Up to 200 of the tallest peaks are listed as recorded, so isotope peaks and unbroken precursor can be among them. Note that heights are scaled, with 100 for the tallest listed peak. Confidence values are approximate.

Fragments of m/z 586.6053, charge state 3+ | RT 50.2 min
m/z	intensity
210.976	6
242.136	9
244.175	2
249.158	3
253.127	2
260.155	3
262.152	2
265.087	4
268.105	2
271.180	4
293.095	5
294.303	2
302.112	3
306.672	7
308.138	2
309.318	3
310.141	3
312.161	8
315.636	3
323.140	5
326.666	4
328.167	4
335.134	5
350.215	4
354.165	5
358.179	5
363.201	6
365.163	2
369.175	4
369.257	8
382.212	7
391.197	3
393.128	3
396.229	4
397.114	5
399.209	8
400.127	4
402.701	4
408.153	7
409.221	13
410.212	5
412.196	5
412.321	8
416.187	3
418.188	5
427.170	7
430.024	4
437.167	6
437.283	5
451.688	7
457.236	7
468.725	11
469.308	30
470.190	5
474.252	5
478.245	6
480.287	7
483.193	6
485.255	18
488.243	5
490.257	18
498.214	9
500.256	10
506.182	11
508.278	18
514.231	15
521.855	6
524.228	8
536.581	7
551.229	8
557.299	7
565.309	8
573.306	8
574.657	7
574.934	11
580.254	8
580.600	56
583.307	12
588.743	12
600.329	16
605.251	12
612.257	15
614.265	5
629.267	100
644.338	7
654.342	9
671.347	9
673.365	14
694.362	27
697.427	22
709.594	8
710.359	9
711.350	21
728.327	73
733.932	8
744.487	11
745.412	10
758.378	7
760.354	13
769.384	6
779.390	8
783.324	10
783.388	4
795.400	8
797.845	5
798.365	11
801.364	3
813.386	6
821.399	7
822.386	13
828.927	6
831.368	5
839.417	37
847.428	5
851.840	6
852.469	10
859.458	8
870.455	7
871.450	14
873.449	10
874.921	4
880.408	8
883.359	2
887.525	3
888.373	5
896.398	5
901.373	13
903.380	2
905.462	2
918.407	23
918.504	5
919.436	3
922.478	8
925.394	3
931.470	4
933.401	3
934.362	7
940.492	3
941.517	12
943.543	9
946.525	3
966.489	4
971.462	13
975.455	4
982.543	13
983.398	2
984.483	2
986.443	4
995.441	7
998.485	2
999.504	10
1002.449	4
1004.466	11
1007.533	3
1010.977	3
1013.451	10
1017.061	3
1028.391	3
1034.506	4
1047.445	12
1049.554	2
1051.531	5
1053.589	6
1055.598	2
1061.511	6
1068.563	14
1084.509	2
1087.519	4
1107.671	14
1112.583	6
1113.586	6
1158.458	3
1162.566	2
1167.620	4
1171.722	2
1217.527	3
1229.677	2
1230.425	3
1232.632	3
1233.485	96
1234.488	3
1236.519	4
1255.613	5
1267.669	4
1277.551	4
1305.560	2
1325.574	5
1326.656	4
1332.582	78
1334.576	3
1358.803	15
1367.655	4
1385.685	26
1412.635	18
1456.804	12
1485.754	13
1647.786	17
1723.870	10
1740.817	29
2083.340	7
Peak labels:
262.152	y(2)
399.209	y(3)
514.231	y(4)
629.267	y(5)
728.327	y(6)
918.407	y(7)
1047.445	y(8)
524.228	y(8)^2
588.743	y(9)^2
1332.582	y(11)
901.373	y(7)-NH3
1158.458	y(9)-H2O
310.141	b(3)-NH3
508.278	b(5)-NH3
822.386	b(8)-H2O
1013.451	b(9)-NH3
580.600	p-H2O^3
583.307	PTVVGE internal
Best match: QPTVVGEEW[Trp->Kynurenin]VDDHSR, probable, 90%
Modifications: oxidation to kynurenine on W9
Intensity explained: 25%
Bond coverage: 9 of 14

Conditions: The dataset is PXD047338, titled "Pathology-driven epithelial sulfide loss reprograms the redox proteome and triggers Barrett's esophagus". Taxonomy: Homo sapiens. Sample details: material: esophageal biopsy. Cleavage enzyme: trypsin. The mass spectrometer was timsTOF Pro 2.